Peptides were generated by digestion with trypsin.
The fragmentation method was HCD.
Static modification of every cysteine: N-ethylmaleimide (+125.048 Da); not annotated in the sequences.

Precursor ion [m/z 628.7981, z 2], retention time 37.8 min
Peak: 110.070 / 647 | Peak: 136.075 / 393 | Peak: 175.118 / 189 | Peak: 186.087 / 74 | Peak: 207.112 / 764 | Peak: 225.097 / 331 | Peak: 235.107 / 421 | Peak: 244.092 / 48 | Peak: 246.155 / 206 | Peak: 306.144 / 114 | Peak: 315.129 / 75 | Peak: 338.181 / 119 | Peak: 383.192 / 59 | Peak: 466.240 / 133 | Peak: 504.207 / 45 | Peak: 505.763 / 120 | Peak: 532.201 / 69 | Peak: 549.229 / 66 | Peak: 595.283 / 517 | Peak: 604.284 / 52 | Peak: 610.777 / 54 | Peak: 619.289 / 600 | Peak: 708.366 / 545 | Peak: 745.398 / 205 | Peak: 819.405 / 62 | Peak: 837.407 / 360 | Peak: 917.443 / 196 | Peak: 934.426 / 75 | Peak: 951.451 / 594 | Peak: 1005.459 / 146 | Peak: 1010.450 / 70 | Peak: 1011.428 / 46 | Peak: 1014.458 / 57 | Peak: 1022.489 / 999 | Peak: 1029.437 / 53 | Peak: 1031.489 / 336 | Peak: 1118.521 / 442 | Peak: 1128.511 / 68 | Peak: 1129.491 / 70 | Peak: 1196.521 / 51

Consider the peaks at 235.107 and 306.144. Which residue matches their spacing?
Here the gap is 71.037, a match for alanine (A) with its residue mass of 71.037.

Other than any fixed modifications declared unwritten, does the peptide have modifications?
None.

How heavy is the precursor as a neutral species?
Using (m/z − 1.00728) × 2, the mass is 1255.582 Da.

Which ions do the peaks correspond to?
- 175.118: y1
- 338.181: y2
- 466.240: y3
- 595.283: y4
- 708.366: y5
- 837.407: y6
- 951.451: y7
- 1022.489: y8
- 235.107: b2
- 306.144: b3
- 549.229: b5
- 819.405: y6-H2O
- 934.426: y7-NH3
- 1005.459: y8-NH3
- 532.201: b5-NH3
- 207.112: a2
- 186.087: int AN
- 244.092: int NE
- 315.129: int ANE
- 136.075: imm. Y

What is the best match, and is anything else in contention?
AYANEIEQYR
Chance of being right: 99%
Probable co-eluting peptide: HSNGDAWLEAR [z=2] - b2 225.097, y2 246.155, y6 745.398, y8 917.443, y9 1031.489, y10 1118.521